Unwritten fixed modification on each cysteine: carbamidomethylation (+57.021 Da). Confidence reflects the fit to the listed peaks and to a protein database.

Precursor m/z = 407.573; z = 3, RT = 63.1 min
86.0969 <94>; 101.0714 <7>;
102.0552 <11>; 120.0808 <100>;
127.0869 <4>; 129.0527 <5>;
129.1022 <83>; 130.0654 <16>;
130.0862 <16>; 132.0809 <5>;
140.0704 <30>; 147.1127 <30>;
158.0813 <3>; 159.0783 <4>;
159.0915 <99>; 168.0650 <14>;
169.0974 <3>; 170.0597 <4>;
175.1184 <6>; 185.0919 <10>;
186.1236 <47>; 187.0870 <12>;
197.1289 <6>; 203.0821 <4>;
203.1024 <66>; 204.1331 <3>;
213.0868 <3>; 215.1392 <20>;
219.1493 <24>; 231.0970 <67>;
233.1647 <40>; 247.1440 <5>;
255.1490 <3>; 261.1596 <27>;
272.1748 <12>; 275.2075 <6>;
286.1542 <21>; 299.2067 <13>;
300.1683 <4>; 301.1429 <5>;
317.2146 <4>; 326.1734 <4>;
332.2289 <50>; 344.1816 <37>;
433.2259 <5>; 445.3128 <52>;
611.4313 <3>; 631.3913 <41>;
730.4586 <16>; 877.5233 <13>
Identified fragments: imm(F) at 120.08 | imm(W) at 159.09 | imm(L/I) at 86.10 | y(1)-H2O+ at 129.10 | b(2)+ at 231.10 | a(2)+ at 203.10 | y(4)+ at 445.31 | y(3)+ at 332.23 | int GK at 186.12 | y(5)+ at 631.39 | int LF-CO at 233.16 | b(3)+ at 344.18 | y(1)+ at 147.11 | int LF at 261.16 | int FV-CO at 219.15 | int VW at 286.15 | y(1)-NH3+ at 130.09 | y(6)+ at 730.46 | y(7)+ at 877.52 | int IGK at 299.21 | int WI-CO at 272.17 | imm(E) at 102.06 | y(2)+ at 275.21 | int FV at 247.14 | int FVW at 433.23 | int WI at 300.17 | b(3)-H2O+ at 326.17 | b(2)-H2O+ at 213.09
Leading candidate: TELFVWIGKK (prob. 0.99)
PTMs: none | Chemical formula: C60H93N13O14 | Monoisotopic mass: 1219.6965 Da | Share of listed intensity explained: 85% | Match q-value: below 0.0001 | Observed mass: 1219.697 Da

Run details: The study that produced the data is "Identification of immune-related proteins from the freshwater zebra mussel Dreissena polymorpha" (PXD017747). The material is from Dreissena polymorpha. Proteins were subjected to digestion with trypsin. Run on Q Exactive HF.